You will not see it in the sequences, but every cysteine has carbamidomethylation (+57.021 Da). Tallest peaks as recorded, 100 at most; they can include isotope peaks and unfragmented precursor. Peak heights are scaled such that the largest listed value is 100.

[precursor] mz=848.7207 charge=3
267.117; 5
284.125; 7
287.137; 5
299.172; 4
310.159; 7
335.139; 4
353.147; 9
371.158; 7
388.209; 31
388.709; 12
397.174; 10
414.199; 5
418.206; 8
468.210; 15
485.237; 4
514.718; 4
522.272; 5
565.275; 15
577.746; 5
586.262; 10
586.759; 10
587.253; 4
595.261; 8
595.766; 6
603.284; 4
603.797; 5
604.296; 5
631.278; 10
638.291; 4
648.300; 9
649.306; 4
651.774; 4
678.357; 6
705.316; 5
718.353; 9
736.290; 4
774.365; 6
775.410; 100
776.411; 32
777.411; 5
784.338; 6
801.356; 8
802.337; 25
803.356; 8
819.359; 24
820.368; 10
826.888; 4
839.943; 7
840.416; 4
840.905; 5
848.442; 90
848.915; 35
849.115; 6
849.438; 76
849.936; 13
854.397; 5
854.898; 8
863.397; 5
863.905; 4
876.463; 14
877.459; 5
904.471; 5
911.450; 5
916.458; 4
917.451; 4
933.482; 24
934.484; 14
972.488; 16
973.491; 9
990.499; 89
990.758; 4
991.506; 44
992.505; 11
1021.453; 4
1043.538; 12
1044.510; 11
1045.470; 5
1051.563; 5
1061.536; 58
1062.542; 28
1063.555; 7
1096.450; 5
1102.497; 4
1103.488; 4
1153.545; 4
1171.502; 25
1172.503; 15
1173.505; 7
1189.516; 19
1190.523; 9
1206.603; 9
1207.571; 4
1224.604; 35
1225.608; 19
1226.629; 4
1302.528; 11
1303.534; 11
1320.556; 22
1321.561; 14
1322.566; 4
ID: QGLDAYGNPEGSMYAGGTPLFNER
Probability correct: 0.99
Modifications: none
Elemental formula: C110H162N30O38S
Theoretical neutral mass: 2543.1387 Da
Mass error: +0.6 ppm
Bond coverage: 18 of 23
Measured neutral mass: 2543.140 Da
Order not fixed by the main ion series: Q1-L3, P9-E10, N22-R24
Peak annotations:
  418.206 y3
  565.275 y4
  678.357 y5
  775.410 y6
  388.209 y6++
  876.463 y7
  933.482 y8
  990.499 y9
  1061.536 y10
  1224.604 y11
  863.397 y16++
  299.172 b3
  414.199 b4
  485.237 b5
  648.300 b6
  705.316 b7
  819.359 b8
  1045.470 b10
  1102.497 b11
  1189.516 b12
  1320.556 b13
  287.137 y2-NH3
  916.458 y8-NH3
  972.488 y9-H2O
  1043.538 y10-H2O
  1044.510 y10-NH3
  522.272 y10-H2O++
  1206.603 y11-H2O
  1207.571 y11-NH3
  603.797 y11-H2O++
  604.296 y11-NH3++
  854.397 y16-H2O++
  854.898 y16-NH3++
  1021.453 y19-H2O++
  397.174 b4-NH3
  468.210 b5-NH3
  631.278 b6-NH3
  801.356 b8-H2O
  802.337 b8-NH3
  1171.502 b12-H2O
  1302.528 b13-H2O
  1303.534 b13-NH3
  284.125 int PEG
  371.158 int PEGS
  388.709 y6++ iso1
  649.306 b6 iso1
  776.411 y6 iso1
  777.411 y6 iso2
  820.368 b8 iso1
  863.905 y16++ iso1
  877.459 y7 iso1
  934.484 y8 iso1
  973.491 y9-H2O iso1
  991.506 y9 iso1
  992.505 y9 iso2
  1062.542 y10 iso1
  1172.503 b12-H2O iso1
  1173.505 b12-H2O iso2
  1190.523 b12 iso1
  1225.608 y11 iso1
  1321.561 b13 iso1
  1322.566 b13 iso2

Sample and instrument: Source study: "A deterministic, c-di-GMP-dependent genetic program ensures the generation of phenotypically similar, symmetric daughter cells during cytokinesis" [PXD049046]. Sampled organism(s): Myxococcus xanthus. The study asks how the diguanylate cyclase DmxA is recruited to the cell division site in Myxococcus xanthus and how its cytokinesis-timed c-di-GMP burst yields phenotypically similar daughter cells. Proximity labelling with miniTurbo-tagged baits (DmxA, FtsK) versus an sfGFP-miniTurbo control was used in cephalexin-treated cells to find divisome partners. Recorded for this sample: material: cells; treatment: biotin 100 µM and cephalexin 35 µg/ml; time: 4 h; medium: 1% CTT liquid medium; extract: streptavidin enrichment of biotinylated proteins, on-bead tryptic digest. Digested with trypsin. Recorded with HCD fragmentation (instrument: Orbitrap Exploris 480).